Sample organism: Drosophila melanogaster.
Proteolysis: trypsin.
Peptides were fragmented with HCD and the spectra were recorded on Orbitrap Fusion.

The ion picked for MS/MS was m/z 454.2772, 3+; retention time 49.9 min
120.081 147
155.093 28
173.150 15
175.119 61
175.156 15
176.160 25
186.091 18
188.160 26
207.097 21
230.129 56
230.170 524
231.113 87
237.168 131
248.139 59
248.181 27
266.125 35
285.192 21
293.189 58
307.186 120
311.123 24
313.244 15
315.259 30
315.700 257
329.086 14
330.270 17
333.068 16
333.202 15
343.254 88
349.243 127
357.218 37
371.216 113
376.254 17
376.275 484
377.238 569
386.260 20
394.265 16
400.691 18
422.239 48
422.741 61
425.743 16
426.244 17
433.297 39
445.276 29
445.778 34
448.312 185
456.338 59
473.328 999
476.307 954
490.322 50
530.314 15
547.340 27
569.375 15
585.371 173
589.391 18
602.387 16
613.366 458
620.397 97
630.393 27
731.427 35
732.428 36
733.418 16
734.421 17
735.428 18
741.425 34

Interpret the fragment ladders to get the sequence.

The precursor, m/z 454.2772 with charge state 3+, has neutral mass 1359.810 Da.

We read the y series from the C-terminus, starting from water plus a proton (19.018):
y1 376.275: +357.257 = K(+229.16)
y2 473.328: +97.053 = P
y3 620.397: +147.069 = F
From the last y ion up to MH+: 740.42 = an unresolved gap

Beginning at a proton (1.007), read the b ions from the N-terminus:
b1 377.238: +376.231 = F with the terminal +229.16
b2 476.307: +99.069 = V
b3 613.366: +137.059 = H
b4 741.425: +128.059 = Q
What remains between the final b ion and the whole peptide (MH+, less water)? 601.38 = an unresolved gap

The sequence assigned to this spectrum is [TMT6plex]-FVHQFPK[TMT6plex], and its computed mass is 1359.807 Da.

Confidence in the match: secure
Peak assignments: y2 at 473.33 | b2 at 476.31 | b1 at 377.24 | tag ion at 230.17 | y1 at 376.28 | b3 at 613.37 | a2 at 448.31 | a3 at 585.37 | F immonium at 120.08 | y2^2 at 237.17 | a1 at 349.24 | b3^2 at 307.19 | b4^2 at 371.22 | y3 at 620.40 | y4-NH3 at 731.43 | internal HQ at 266.13 | b4 at 741.43 | y3-H2O at 602.39